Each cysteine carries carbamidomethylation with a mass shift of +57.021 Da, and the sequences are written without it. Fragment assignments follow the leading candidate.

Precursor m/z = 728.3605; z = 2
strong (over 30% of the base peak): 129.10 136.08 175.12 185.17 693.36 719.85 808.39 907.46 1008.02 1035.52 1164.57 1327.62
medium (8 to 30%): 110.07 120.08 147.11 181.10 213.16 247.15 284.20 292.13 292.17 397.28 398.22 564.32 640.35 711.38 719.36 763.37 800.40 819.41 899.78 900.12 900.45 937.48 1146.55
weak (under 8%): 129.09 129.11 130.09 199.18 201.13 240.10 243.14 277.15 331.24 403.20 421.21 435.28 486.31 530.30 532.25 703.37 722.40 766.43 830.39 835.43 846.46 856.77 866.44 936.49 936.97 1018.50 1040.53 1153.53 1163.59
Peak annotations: y1 at 175.12, y3 at 435.28, y4 at 564.32, y5 at 693.36, y6 at 808.39, y7 at 907.46, y8 at 1035.52, y9 at 1164.57, y10 at 1327.62, b2 at 292.17, b3 at 421.21, b6 at 763.37, y8-NH3 at 1018.50, y9-H2O at 1146.55, b3-H2O at 403.20, b4-NH3 at 532.25, precursor-H2O(2+) at 719.36, precursor-NH3(2+) at 719.85, imm. F at 120.08, imm. Y at 136.08
Sequences that fit: {"KYQ[+0.9840]QVDEEFLR": "99%"}
PTMs: deamidation on Q3
Matched intensity: 52%
Cleavages seen: 9 of 10
Taxon: Homo sapiens
Measured neutral mass: 1454.706 Da

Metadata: The material is from Homo sapiens. The protease used was trypsin. These are HCD spectra.